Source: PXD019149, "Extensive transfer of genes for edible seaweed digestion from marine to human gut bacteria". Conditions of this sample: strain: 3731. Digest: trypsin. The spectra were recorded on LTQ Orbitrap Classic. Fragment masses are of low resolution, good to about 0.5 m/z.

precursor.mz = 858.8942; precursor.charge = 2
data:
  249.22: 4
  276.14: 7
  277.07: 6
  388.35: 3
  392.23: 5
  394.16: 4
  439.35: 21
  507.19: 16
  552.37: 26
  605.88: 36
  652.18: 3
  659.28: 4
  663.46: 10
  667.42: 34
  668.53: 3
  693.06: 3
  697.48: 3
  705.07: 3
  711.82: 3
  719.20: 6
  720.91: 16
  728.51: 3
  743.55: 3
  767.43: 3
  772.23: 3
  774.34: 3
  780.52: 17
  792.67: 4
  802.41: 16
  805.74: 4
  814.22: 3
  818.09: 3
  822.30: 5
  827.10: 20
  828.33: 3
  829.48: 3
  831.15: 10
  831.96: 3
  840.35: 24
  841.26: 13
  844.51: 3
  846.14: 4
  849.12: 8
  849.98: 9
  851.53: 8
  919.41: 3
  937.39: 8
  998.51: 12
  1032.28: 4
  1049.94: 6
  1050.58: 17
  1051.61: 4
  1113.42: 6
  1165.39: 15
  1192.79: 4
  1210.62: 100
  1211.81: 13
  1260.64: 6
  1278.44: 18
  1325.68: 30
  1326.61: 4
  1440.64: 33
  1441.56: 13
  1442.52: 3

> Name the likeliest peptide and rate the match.
IYDDPDM(+15.99)ALDLYTR
Match confidence: 0.90
Alternatives: IYDDPDMSLDLYTR - 0.10
Another sequence also explains some of the peaks.

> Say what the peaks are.
249.22 -> a2, 276.14 -> y2, 392.23 -> b3, 439.35 -> y3, 507.19 -> b4, 552.37 -> y4, 605.88 -> y10²⁺, 663.46 -> y11²⁺, 667.42 -> y5, 668.53 -> y5 M+1, 719.20 -> b6, 720.91 -> y12²⁺, 780.52 -> y6, 802.41 -> y13²⁺, 849.98 -> precursor-H2O²⁺, 851.53 -> y7, 919.41 -> b8-H2O, 937.39 -> b8, 998.51 -> y8, 1050.58 -> b9, 1051.61 -> b9 M+1, 1165.39 -> b10, 1210.62 -> y10, 1211.81 -> y10 M+1, 1260.64 -> b11-H2O, 1325.68 -> y11, 1326.61 -> y11 M+1, 1440.64 -> y12, 1441.56 -> y12 M+1

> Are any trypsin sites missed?
None present.

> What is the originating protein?
Glutaminase (glsA, Q8A4M8), residues 185 to 198.